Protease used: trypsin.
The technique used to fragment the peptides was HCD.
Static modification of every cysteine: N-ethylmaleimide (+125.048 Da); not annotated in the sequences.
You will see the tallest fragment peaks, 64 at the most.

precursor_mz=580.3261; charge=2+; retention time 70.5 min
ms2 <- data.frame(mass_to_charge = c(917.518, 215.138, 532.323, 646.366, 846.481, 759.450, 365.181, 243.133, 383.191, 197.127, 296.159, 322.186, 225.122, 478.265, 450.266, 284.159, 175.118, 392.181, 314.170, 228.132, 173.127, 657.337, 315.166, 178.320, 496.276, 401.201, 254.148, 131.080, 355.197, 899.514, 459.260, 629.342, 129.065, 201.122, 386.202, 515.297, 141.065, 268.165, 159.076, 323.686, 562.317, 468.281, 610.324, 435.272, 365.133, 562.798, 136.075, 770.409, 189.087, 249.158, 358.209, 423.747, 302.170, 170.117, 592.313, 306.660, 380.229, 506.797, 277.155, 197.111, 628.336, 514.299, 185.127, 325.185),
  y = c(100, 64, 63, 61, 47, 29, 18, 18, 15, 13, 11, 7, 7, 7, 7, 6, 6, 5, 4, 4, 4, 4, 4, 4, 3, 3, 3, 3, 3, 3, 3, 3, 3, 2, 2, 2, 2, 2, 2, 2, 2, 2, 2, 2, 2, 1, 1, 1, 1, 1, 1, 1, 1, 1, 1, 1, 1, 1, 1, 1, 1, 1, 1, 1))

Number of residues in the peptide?
The peptide has 10 residues.

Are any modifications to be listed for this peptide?
No, none to report.

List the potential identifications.
EIASLNPLFR - 0.99

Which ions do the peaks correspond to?
175.118: y1
322.186: y2
435.272: y3
532.323: y4
646.366: y5
323.686: y5++
759.450: y6
380.229: y6++
846.481: y7
423.747: y7++
917.518: y8
459.260: y8++
243.133: b2
314.170: b3
401.201: b4
628.336: b6
515.297: y4-NH3
629.342: y5-NH3
899.514: y8-H2O
506.797: y9-H2O++
225.122: b2-H2O
296.159: b3-H2O
383.191: b4-H2O
496.276: b5-H2O
610.324: b6-H2O
215.138: a2
131.080: int. AS-CO
141.065: int. AS-H2O
159.076: int. AS
173.127: int. SL-CO
185.127: int. IA
201.122: int. SL
228.132: int. LN
315.166: int. SLN
325.185: int. LNP
358.209: int. PLF
386.202: int. ASLN